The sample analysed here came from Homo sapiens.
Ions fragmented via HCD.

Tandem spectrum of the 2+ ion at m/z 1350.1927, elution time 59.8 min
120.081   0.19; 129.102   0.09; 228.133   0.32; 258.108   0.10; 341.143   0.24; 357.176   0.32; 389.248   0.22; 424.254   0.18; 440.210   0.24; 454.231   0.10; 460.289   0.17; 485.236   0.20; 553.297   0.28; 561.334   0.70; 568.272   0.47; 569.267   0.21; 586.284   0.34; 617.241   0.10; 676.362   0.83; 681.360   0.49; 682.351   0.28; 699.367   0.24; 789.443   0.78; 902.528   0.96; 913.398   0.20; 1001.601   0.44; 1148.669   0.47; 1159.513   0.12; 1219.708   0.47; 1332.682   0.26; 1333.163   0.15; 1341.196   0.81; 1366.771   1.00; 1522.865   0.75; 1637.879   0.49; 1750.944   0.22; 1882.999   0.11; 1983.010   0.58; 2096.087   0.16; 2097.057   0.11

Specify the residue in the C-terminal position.
K = lysine.

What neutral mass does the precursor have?
Neutral mass = 2 × (m/z − 1.00728) = 2698.371 Da.

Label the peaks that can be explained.
389.248 y3
460.289 y4
561.334 y5
676.362 y6
789.443 y7
902.528 y8
1001.601 y9
1148.669 y10
1219.708 y11
1366.771 y12
1522.865 y14
1637.879 y15
1750.944 y16
129.102 y1-H2O
1159.513 b10-H2O
1341.196 precursor-H2O^2
258.108 int(EQ)
120.081 immonium F

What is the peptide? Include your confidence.
- GIEQTIC[Carbamidomethyl]M[Oxidation]LDGVFAFVLLDTANKK | 99%

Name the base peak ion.
m/z: 1366.771 | Ion: y12 | Description: the last 12 residues (FAFVLLDTANKK), charge 1+

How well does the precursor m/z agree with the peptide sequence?
Theoretical m/z 1350.1928; mass error -0.1 ppm.

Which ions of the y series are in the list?
y3, y4, y5, y6, y7, y8, y9, y10, y11, y12, y14, y15 and y16.